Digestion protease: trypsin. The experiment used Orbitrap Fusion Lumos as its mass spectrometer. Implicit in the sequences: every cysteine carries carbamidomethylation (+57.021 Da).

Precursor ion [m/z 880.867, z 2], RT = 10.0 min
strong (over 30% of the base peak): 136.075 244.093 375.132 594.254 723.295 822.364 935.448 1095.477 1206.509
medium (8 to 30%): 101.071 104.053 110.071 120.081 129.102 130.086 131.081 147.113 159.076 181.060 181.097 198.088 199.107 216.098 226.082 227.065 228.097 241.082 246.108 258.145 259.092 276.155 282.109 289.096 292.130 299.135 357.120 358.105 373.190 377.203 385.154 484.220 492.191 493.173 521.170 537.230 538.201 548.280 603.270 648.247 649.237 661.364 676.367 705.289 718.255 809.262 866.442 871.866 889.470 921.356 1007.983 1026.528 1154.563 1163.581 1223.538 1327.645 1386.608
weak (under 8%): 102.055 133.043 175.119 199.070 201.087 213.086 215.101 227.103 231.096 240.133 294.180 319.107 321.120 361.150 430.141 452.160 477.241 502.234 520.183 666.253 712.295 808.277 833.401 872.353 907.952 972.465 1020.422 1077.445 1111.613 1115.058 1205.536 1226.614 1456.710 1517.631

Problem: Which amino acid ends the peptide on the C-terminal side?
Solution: Lysine, i.e. K.

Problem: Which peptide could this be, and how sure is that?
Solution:
* QDMYQCLVEGCTEK (very high)

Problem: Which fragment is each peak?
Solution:
* 594.25 = y5
* 723.30 = y6
* 136.08 = immonium Y
* 1095.48 = y9
* 244.09 = b2
* 822.36 = y7
* 375.13 = b3
* 935.45 = y8
* 226.08 = b2-H2O
* 1223.54 = y10
* 377.20 = y3
* 292.13 = internal YQ
* 537.23 = y4
* 357.12 = b3-H2O
* 1386.61 = y11
* 521.17 = b4-NH3
* 104.05 = immonium M
* 258.15 = y2-H2O
* 358.11 = b3-NH3
* 227.07 = b2-NH3
* 129.10 = y1-H2O
* 147.11 = y1
* 705.29 = y6-H2O
* 101.07 = a1
* 216.10 = a2
* 871.87 = prec-H2O 2+
* 276.16 = y2
* 538.20 = b4
* 373.19 = internal CLV
* 603.27 = y10-H2O 2+
* 921.36 = b7-H2O
* 130.09 = y1-NH3
* 648.25 = b5-H2O
* 809.26 = b6-NH3
* 289.10 = internal QC
* 102.06 = immonium E
* 1205.54 = y10-H2O
* 1020.42 = b8-H2O
* 133.04 = immonium C(cam)
* 520.18 = b4-H2O
* 452.16 = internal YQC
* 1517.63 = y12
* 808.28 = b6-H2O
* 872.35 = prec-NH3 2+
* 213.09 = internal TE-H2O
* 231.10 = internal TE
* 666.25 = b5
* 319.11 = internal GCT
* 502.23 = internal CLVE

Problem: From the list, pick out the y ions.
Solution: y1, y2, y3, y4, y5, y6, y7, y8, y9, y10, y11 and y12.